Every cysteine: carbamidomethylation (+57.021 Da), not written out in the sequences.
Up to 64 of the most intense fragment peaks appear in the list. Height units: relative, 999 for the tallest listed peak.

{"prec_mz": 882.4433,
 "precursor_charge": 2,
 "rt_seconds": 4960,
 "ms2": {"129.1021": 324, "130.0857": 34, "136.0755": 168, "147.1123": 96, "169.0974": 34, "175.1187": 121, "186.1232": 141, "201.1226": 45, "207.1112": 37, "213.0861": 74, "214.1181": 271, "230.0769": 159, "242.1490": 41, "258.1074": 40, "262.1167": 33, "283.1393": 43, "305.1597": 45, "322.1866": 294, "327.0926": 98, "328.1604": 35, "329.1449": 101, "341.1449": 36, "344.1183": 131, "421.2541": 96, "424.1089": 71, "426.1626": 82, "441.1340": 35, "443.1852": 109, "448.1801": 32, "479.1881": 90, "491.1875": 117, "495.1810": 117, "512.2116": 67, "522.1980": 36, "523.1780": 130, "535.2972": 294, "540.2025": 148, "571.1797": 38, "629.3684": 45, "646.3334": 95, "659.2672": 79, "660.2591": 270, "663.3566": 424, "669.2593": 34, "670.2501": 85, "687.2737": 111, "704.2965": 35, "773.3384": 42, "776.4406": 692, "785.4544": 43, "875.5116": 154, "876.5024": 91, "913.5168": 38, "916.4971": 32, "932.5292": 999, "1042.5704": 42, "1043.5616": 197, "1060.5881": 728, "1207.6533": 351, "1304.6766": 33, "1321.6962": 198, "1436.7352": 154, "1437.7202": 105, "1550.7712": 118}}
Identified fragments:
ion	m/z
a3	186.1232
b3	214.1181
int(ND)	230.0769
int(LQ)	242.1490
int(NF)	262.1167
y2-17	305.1597
y2	322.1866
b4	328.1604
int(VND)	329.1449
int(NDN)	344.1183
y3	421.2541
b5-17	426.1626
b5	443.1852
int(NDNF)	491.1875
y4	535.2972
b6-17	540.2025
y5-17	646.3334
y5	663.3566
b7-17	687.2737
b7	704.2965
y6	776.4406
y7	875.5116
y8	932.5292
y9-17	1043.5616
y9	1060.5881
y10	1207.6533
y11-17	1304.6766
y11	1321.6962
y12	1436.7352
y13	1550.7712
Top candidate: GGVNDNFQGVLQNVRF
P(correct): 0.99
Modified residues: none
Molecular formula: C77H118N24O24
Monoisotopic mass: 1762.8751 Da
Backbone bonds with an ion: 12 of 15
Precursor neutral mass: 1762.872 Da
Residues whose order the peaks leave open: G1-V3, R15-F16

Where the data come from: Source organism: Homo sapiens. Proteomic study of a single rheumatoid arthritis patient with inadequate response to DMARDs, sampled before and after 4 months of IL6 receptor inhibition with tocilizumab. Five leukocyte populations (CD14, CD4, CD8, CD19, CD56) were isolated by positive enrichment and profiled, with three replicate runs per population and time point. Experimental condition: clinical group: rheumatoid arthritis; material: CD8+ T cells; method: LC-MS/MS Q Exactive. Peptide fragmentation: HCD.